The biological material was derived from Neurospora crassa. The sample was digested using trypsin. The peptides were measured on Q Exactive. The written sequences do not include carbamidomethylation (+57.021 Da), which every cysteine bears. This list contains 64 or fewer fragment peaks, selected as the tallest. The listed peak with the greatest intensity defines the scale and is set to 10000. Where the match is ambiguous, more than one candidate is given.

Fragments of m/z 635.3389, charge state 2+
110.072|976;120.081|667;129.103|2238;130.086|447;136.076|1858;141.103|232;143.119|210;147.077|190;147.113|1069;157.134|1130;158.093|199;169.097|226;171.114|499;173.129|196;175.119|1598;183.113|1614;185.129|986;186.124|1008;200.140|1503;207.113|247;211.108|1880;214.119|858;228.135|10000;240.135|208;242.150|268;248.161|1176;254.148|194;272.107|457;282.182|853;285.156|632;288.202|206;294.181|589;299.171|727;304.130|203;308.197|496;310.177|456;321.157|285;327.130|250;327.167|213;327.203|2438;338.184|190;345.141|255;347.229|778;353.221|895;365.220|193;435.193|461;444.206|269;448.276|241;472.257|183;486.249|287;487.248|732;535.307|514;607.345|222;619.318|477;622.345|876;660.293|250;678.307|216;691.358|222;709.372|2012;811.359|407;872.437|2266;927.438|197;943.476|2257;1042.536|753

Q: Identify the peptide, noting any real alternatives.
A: LNVAYSSSTVTK
Match confidence: very strong

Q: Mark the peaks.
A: y1 (147.113) | y2 (248.161) | y3 (347.229) | y4 (448.276) | y5 (535.307) | y6 (622.345) | y7 (709.372) | y8 (872.437) | y9 (943.476) | y10 (1042.536) | b2 (228.135) | b3 (327.203) | y1-H2O (129.103) | y1-NH3 (130.086) | y7-H2O (691.358) | b2-NH3 (211.108) | b3-NH3 (310.177) | a2 (200.140) | int VA-CO (143.119) | int VA (171.114) | int NV-CO (186.124) | int NV (214.119) | int NVA (285.156) | imm Y (136.076)